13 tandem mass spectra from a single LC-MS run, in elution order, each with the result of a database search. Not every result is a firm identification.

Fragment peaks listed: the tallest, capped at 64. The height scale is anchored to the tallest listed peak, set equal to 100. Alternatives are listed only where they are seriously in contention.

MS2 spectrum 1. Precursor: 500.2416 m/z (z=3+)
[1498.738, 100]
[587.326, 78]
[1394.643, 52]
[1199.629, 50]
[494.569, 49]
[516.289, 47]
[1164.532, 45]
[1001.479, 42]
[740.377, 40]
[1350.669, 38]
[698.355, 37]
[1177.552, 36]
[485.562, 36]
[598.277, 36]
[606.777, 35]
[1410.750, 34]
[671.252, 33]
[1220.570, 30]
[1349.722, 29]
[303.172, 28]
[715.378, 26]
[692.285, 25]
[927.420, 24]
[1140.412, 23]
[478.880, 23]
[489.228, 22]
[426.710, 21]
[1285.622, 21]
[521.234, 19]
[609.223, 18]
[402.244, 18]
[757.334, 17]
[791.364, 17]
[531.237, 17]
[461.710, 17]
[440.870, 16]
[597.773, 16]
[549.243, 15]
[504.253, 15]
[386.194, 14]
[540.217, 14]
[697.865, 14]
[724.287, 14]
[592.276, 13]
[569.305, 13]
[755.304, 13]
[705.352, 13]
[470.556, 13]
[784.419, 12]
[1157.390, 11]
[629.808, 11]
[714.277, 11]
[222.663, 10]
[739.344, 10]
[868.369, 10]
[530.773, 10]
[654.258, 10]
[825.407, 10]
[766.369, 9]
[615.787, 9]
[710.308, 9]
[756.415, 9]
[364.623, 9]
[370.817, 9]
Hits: {"NKSTESLQANVQR plus an aluminium ion in place of three protons (+23.958 Da), site not determined": "90%"}
Protein's organism: Homo sapiens
Ions assigned: 303.172 = y2, 402.244 = y3, 494.569 = p-NH3 3+, 516.289 = y4, 549.243 = b10 2+, 587.326 = y5, 671.252 = b6, 698.355 = y6-NH3, 715.378 = y6

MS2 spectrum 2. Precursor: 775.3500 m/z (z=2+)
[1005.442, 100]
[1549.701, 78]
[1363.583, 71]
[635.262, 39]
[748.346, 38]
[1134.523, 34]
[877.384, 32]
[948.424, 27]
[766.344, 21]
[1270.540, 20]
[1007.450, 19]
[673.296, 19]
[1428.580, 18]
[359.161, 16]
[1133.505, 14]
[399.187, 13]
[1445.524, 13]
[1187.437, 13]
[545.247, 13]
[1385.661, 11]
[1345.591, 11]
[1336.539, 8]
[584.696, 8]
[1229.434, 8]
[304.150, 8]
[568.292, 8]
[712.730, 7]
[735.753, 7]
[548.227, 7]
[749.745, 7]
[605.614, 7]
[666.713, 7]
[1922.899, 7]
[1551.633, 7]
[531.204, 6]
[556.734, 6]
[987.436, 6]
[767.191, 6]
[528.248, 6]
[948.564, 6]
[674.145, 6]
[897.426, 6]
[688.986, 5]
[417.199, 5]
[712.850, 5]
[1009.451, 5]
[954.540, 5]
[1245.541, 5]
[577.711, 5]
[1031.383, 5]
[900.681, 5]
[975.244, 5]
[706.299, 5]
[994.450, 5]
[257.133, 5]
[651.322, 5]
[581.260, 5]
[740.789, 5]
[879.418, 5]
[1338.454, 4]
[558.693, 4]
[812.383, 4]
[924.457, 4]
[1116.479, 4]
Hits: {"SVTEQGAELSN[Deamidated]EER": "90%"}
Precursor mass error: -3.2 ppm | Intensity explained: 50% | Protein's organism: Homo sapiens
Ions assigned: 399.187 = b4-H2O, 417.199 = b4, 531.204 = y4-NH3, 545.247 = b5, 548.227 = y4, 635.262 = y5, 673.296 = y12-H2O 2+, 748.346 = y6, 766.344 = p-H2O 2+, 877.384 = y7, 897.426 = b9-H2O, 948.424 = y8, 987.436 = y9-H2O, 1005.442 = y9, 1116.479 = y10-NH3, 1133.505 = y10, 1345.591 = y12-H2O, 1363.583 = y12

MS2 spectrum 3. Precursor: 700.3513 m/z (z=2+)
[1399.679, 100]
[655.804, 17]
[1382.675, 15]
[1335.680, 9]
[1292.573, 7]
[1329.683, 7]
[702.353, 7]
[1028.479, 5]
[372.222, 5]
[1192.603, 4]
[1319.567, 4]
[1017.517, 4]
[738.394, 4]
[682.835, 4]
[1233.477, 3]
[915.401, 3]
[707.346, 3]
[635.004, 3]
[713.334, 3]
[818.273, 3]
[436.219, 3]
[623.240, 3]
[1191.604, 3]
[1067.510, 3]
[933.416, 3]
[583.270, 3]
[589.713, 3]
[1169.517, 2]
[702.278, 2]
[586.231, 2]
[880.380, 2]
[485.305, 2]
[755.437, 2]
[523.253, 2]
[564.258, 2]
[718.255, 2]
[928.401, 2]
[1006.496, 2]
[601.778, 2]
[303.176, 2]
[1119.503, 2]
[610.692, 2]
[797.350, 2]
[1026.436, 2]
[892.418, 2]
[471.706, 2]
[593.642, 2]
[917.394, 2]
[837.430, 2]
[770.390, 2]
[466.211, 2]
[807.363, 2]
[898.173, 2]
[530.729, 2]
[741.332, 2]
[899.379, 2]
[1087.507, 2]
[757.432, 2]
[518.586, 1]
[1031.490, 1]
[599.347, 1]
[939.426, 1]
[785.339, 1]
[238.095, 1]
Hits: {"AHSSM[Dioxidation]VGVNLPQK": "40%"}
Ions assigned: 372.222 = y3, 485.305 = y4, 599.347 = y5, 702.278 = b7, 755.437 = y7, 915.401 = b9, 1028.479 = b10, 1191.604 = y11

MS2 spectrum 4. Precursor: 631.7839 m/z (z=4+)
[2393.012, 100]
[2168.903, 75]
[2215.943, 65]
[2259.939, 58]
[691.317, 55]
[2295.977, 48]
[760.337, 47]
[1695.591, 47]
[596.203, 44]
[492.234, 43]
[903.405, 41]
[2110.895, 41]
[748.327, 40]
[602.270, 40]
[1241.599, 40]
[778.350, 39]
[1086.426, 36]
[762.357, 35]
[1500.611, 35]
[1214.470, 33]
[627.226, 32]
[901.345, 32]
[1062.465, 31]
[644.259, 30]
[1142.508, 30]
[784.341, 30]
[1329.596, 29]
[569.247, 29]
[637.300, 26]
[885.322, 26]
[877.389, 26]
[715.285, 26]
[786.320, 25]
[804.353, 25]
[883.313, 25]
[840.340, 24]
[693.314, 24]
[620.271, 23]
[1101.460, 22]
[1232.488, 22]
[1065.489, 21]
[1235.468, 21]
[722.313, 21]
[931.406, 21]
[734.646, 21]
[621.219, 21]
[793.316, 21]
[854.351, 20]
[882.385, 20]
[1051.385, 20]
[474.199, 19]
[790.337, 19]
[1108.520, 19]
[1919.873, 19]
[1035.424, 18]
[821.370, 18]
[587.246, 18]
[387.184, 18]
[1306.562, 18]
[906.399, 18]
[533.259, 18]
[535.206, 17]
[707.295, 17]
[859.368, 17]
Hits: {"LDQGNLHTSVSSAQGQDAAQSEEK with an aluminium ion in place of three protons (+23.958 Da) (unlocalised)": "40%"}
Ions assigned: 535.206 = y10-NH3 2+, 627.226 = y5-NH3, 644.259 = y5, 715.285 = y6, 786.320 = y7, 804.353 = y23 3+, 901.345 = y8, 1086.426 = y10, 1214.470 = y11, 2110.895 = y20, 2295.977 = y22, 2393.012 = y23-H2O

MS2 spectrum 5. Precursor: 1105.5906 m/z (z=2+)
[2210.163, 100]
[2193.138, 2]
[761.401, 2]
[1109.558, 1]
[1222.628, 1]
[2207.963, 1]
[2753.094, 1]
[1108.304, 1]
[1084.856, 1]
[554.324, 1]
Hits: {"VLETKW[Trp->Kynurenin]NLLQQQTTTTSSK": "35%"}
Ions assigned: 554.324 = b5-NH3, 1109.558 = y10, 1222.628 = y11, 2210.163 = p

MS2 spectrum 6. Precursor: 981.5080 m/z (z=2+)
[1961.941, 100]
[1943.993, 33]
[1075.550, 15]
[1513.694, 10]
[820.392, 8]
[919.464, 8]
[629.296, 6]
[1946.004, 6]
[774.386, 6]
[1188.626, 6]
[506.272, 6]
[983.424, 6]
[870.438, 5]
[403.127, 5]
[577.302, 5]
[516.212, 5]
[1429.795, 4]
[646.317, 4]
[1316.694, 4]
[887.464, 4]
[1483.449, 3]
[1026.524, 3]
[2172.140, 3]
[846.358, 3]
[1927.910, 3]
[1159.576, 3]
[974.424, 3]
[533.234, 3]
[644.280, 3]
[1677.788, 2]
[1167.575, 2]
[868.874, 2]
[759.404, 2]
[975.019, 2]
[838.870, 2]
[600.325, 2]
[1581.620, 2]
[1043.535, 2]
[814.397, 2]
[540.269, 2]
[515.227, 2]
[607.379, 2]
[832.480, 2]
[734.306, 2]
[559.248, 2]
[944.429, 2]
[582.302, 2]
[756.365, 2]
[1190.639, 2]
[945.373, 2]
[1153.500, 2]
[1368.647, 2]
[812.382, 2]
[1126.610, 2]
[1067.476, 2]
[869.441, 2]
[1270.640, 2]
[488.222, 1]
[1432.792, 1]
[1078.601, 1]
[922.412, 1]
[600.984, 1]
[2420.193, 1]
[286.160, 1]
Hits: {"QQM[Dioxidation]ILQIGVVNEAPFSR": "85%"}
Precursor mass error: -1.3 ppm | Intensity explained: 31% | Protein's organism: Homo sapiens
Ions assigned: 403.127 = b3-NH3, 506.272 = y4, 515.227 = b4-H2O, 516.212 = b4-NH3, 533.234 = b4, 577.302 = y5, 629.296 = b5-NH3, 646.317 = b5, 756.365 = b6-H2O, 774.386 = b6, 820.392 = y7, 869.441 = b7-H2O, 870.438 = b7-NH3, 887.464 = b7, 919.464 = y8, 1026.524 = b9-NH3, 1043.535 = b9, 1075.550 = y10, 1188.626 = y11, 1316.694 = y12, 1429.795 = y13

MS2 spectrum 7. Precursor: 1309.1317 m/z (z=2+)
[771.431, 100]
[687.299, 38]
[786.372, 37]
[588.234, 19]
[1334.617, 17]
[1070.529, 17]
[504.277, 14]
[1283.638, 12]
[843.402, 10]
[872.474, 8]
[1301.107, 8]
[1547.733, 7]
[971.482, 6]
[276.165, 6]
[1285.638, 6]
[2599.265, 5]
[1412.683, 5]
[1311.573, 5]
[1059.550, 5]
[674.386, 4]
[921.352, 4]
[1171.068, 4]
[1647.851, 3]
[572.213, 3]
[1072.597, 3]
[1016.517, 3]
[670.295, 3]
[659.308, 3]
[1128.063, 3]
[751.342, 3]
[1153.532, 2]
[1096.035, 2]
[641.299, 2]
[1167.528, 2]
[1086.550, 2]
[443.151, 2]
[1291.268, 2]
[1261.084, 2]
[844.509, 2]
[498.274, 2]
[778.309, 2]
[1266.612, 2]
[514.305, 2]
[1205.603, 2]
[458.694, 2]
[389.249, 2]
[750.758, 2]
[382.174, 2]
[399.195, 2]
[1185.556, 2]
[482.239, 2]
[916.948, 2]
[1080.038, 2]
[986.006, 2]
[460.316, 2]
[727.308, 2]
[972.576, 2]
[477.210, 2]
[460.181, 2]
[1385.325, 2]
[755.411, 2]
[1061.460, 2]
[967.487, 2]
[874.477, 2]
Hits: {"[Glu->pyro-Glu]-EFSNQVVGQVNVEM[Oxidation]DATPGIDLTR": "75%"}
Ions assigned: 276.165 = y2, 389.249 = y3, 399.195 = internal GQVN, 443.151 = b4-NH3, 460.181 = b4, 477.210 = internal FSNQ, 504.277 = y4, 588.234 = b5, 659.308 = y12-NH3 2+, 670.295 = b6-NH3, 674.386 = y6, 687.299 = b6, 771.431 = y7, 786.372 = b7, 843.402 = b8, 872.474 = y8, 1070.529 = b10, 1128.063 = y21-NH3 2+, 1167.528 = b11-NH3, 1171.068 = y22-H2O 2+, 1205.603 = y11, 1266.612 = b12-NH3, 1283.638 = b12, 1334.617 = y12, 1412.683 = b13, 1547.733 = y14

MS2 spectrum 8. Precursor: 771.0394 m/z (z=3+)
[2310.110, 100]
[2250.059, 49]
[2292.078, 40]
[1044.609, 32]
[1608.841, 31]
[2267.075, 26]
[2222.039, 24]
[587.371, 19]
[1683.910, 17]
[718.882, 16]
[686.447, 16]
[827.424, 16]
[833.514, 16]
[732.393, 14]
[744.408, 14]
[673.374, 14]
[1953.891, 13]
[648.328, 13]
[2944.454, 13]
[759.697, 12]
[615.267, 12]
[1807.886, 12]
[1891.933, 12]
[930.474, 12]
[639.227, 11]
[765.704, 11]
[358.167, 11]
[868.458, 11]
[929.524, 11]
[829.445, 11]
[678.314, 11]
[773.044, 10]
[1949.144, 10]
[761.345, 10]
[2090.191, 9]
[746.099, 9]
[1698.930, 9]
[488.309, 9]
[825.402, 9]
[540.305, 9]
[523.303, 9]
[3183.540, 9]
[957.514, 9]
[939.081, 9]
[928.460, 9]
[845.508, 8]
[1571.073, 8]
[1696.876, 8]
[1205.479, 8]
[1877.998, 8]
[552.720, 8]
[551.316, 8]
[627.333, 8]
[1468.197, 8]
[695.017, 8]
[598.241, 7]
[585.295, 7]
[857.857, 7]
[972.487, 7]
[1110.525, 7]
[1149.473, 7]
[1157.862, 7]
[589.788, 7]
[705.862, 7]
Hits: {"VEEQEPELTSTPNFVVEVIK, carrying an aluminium ion in place of three protons (+23.958 Da) at an undetermined site": "40%"}
Ions assigned: 488.309 = y4, 587.371 = y5, 598.241 = b5-NH3, 615.267 = b5, 686.447 = y6, 695.017 = y18 3+, 833.514 = y7, 1044.609 = y9, 1696.876 = y15

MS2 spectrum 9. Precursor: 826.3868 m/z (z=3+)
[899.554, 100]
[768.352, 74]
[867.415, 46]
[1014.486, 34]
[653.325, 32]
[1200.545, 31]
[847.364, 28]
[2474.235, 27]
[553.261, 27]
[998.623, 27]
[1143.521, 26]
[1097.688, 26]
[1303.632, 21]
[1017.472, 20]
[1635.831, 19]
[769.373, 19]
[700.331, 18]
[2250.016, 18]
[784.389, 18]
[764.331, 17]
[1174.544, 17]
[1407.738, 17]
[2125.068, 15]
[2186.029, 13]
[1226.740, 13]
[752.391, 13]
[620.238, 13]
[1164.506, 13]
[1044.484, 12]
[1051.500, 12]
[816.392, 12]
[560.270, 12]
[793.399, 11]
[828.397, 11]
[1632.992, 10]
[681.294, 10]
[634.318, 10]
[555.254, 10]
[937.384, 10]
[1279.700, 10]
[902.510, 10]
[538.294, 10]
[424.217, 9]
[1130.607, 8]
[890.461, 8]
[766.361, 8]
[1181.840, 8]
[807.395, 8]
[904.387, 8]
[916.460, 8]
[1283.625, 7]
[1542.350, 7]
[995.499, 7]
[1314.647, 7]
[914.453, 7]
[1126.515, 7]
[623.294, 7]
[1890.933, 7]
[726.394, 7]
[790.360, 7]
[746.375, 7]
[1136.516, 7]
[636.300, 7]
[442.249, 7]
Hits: {"AGVPMEVM[Dioxidation]GLM[Oxidation]LGEFVDDYTVR": "50%", "AGVPM[Dioxidation]EVMGLM[Oxidation]LGEFVDDYTVR": "35%"}
Protein's organism: Homo sapiens
Ions assigned for the leading candidate: 538.294 = y4, 620.238 = internal PMEVM[Dioxidation], 636.300 = y5-NH3, 653.325 = y5, 768.352 = y6, 847.364 = b8, 867.415 = y7, 904.387 = b9, 1014.486 = y8, 1017.472 = b10, 1126.515 = y9-NH3, 1136.516 = a11, 1143.521 = y9, 1164.506 = b11, 1200.545 = y10, 2250.016 = y19

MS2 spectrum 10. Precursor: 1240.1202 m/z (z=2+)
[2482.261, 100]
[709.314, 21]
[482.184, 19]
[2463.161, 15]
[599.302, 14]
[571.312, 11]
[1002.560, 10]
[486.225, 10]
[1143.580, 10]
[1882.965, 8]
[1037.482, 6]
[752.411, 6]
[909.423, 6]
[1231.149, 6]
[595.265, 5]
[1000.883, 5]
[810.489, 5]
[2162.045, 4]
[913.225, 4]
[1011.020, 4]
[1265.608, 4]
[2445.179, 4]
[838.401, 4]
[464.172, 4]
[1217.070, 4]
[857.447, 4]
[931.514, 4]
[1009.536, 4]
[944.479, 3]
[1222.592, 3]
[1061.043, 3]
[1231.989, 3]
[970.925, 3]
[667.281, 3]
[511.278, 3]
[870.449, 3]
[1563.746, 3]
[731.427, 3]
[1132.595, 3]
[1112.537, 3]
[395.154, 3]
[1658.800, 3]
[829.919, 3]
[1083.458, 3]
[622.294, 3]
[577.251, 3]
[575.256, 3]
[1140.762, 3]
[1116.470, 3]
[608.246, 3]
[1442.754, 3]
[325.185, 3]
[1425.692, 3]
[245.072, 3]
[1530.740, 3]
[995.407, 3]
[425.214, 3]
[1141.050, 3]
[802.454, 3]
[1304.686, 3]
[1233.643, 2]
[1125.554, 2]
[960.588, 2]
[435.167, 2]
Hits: {"LANSGINVM[Oxidation]QVADLQSINISGN[Deamidated]GF": "85%"}
Precursor mass error: +8.0 ppm | Intensity explained: 23% | Protein's organism: Homo sapiens
Ions assigned: 395.154 = y4, 425.214 = b5-H2O, 464.172 = y5-H2O, 482.184 = y5, 577.251 = y6-H2O, 595.265 = y6, 709.314 = y7, 909.423 = y9, 1037.482 = y10, 1125.554 = b11-H2O, 1143.580 = b11, 1265.608 = y12, 1425.692 = b14-NH3, 1442.754 = b14, 1563.746 = y15

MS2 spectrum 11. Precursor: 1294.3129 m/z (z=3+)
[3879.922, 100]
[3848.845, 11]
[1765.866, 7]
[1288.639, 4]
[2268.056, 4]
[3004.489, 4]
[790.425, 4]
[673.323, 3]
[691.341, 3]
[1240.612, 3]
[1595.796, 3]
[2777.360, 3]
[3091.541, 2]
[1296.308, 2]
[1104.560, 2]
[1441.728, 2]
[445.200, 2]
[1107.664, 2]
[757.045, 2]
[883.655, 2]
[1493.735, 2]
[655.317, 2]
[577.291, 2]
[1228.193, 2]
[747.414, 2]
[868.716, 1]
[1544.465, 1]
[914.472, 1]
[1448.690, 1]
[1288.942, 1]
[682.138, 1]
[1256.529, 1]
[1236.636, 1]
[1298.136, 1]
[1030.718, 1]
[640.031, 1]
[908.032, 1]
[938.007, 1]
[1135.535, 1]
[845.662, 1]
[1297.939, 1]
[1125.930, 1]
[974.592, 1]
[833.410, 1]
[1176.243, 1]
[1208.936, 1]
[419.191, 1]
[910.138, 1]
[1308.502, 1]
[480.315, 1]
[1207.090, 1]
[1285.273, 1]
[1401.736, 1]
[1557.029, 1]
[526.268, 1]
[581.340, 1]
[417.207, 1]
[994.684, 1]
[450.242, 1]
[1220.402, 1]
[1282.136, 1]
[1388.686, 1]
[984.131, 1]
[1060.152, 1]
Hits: {"TASGGAFVVSQVPSLPLPDQ[Deamidated]YPPSQITDLDATVHEDK": "80%"}
Ions assigned: 417.207 = a6, 445.200 = b6, 673.323 = b8-H2O, 691.341 = b8, 790.425 = b9, 1104.560 = b12, 1135.535 = y20 2+, 1240.612 = y22 2+, 1288.639 = b14, 1401.736 = b15, 1493.735 = y27-H2O 2+, 1595.796 = y29 2+, 1765.866 = y16, 2777.360 = y25, 3004.489 = y27, 3091.541 = y28

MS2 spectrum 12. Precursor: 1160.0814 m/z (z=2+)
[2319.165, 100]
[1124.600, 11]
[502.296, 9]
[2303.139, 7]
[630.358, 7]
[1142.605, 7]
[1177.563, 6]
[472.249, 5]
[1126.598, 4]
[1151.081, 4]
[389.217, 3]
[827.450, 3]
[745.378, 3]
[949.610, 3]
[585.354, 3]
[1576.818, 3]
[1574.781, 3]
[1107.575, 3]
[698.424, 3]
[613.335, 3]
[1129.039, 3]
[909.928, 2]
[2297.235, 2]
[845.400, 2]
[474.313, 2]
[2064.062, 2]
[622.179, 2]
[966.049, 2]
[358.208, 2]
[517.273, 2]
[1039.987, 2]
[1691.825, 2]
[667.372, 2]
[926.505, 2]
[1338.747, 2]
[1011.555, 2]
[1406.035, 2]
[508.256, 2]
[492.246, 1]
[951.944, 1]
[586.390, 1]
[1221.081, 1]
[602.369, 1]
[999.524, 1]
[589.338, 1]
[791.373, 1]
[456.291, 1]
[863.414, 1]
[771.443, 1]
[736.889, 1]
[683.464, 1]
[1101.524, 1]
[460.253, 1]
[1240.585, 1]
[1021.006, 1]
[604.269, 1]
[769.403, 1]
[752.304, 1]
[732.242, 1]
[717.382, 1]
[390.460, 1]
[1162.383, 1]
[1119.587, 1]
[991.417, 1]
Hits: {"GLAFIQDPDGYW[Oxidation]IEILNPNK": "40%"}
Ions assigned: 358.208 = y3, 389.217 = b4, 460.253 = internal AFIQ, 472.249 = y4, 502.296 = b5, 613.335 = b6-NH3, 630.358 = b6, 698.424 = y6, 745.378 = b7, 827.450 = y7, 845.400 = y14 2+, 1124.600 = y9-H2O, 1142.605 = y9, 1151.081 = p-H2O 2+, 1177.563 = b11, 1574.781 = y13, 2319.165 = p

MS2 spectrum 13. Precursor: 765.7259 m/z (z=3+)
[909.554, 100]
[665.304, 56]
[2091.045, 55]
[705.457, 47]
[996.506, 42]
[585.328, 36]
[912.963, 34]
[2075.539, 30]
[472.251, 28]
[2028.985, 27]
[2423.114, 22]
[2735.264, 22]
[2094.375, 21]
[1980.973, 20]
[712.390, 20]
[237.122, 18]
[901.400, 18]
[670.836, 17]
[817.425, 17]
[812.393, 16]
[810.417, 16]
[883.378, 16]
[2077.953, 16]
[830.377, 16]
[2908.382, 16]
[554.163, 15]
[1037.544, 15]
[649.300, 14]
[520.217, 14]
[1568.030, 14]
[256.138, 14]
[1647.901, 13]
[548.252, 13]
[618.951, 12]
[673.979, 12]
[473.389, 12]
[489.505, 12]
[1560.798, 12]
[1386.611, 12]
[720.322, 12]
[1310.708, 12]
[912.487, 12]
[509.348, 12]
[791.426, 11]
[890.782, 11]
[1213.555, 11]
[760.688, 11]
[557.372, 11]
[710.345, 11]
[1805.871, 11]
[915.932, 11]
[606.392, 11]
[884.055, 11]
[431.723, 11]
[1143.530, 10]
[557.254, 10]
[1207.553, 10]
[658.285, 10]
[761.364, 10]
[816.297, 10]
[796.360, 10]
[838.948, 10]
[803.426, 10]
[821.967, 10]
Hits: {"YTGPYTFALEDQPVKLPAVW": "90%"}
Precursor mass error: -2.8 ppm | Intensity explained: 38% | Protein's organism: Homo sapiens
Ions assigned: 237.122 = a2, 472.251 = y4, 585.328 = y5, 606.392 = internal PVKLPA, 665.304 = b6-H2O, 830.377 = b7, 883.378 = b8-H2O, 901.400 = b8, 909.554 = y8, 996.506 = b18 2+, 1037.544 = b19-NH3 2+, 1143.530 = b10, 1386.611 = b12, 1805.871 = b16-H2O, 2091.045 = b19

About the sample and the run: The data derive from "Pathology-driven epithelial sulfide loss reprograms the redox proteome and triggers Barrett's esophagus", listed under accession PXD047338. Sampled organism(s): Homo sapiens. The study examines protein persulfidation and total proteome changes in esophageal epithelium across healthy squamous, reflux-exposed (GERD) and metaplastic (Barrett's esophagus) tissue from patients. Experimental models altering hydrogen sulfide levels are also used. Proteolysis: trypsin. The spectra were recorded on timsTOF Pro 2.